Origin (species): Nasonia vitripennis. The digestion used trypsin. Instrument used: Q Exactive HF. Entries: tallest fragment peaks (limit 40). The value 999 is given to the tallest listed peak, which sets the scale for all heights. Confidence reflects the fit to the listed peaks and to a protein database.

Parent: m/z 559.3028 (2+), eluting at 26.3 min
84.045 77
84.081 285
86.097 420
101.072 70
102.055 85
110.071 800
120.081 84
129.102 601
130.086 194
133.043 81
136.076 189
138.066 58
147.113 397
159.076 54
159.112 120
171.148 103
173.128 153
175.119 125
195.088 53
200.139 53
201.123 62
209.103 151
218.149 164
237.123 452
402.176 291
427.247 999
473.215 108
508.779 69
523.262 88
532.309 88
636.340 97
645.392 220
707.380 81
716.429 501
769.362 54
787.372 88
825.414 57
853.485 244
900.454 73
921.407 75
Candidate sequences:
1. TYHALSNLAK	0.99
Modified residues: none
Chemical formula: C50H80N14O15
Calculated mass: 1116.5928 Da
Error: -1.5 ppm
Matched intensity: 82%
Bond coverage: 8 of 9
Source protein: PCI domain-containing protein (A0A7M6UV03)
Protein positions: 177-186
Stretches of unproven order: S6-N7
Interpreted peaks:
427.247  y8^2
110.071  Imm-H
129.102  y1-H2O
716.429  y7
237.123  a2
86.097  Imm-L/I
147.113  y1
402.176  b3
84.081  Imm-K-NH3
853.485  y8
645.392  y6
130.086  y1-NH3
136.076  Imm-Y
218.149  y2
209.103  internal HA
473.215  b4
787.372  b7
532.309  y5
900.454  b8
508.779  y9^2
201.123  y2-NH3
769.362  b7-H2O
200.139  y2-H2O